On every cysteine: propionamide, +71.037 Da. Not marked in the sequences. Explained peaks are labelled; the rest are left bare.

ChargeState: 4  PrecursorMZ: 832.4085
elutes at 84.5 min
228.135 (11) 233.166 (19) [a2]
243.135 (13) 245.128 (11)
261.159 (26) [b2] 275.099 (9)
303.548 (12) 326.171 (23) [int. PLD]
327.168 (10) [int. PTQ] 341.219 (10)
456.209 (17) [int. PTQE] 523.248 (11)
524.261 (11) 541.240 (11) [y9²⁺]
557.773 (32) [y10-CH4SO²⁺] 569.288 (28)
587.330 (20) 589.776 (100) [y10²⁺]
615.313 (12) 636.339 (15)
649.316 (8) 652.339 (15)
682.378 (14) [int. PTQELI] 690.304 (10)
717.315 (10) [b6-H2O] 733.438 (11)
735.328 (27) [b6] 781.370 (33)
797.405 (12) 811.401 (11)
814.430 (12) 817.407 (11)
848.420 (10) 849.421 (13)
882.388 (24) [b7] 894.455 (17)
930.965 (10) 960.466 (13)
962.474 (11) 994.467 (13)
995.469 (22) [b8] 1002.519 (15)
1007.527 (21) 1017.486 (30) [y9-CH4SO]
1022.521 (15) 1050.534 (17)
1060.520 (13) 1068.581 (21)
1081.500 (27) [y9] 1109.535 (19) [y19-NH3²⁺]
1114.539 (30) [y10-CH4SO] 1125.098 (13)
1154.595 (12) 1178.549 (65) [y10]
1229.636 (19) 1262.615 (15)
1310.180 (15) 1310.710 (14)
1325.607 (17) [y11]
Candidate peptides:
* LFSEEEFLPLDPTQELIFPPELM[Oxidation]TM[Oxidation]AEK (0.90)
Modified residues: oxidation on M23 and oxidation on M25
Error: +0.7 ppm
Bond coverage: 7 of 27
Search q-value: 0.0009
Order not fixed by the main ion series: L1-F2, S3-E6, P9-I17, P20-K28

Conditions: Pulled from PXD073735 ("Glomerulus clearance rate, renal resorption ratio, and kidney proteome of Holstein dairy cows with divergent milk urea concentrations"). Sample origin: Bos taurus. The sample: strain: German Holstein; material: kidney cortex and medulla; medium: total mixed ration, 15% crude protein. Enzymatic digestion was performed using trypsin. Recorded on Q Exactive HF.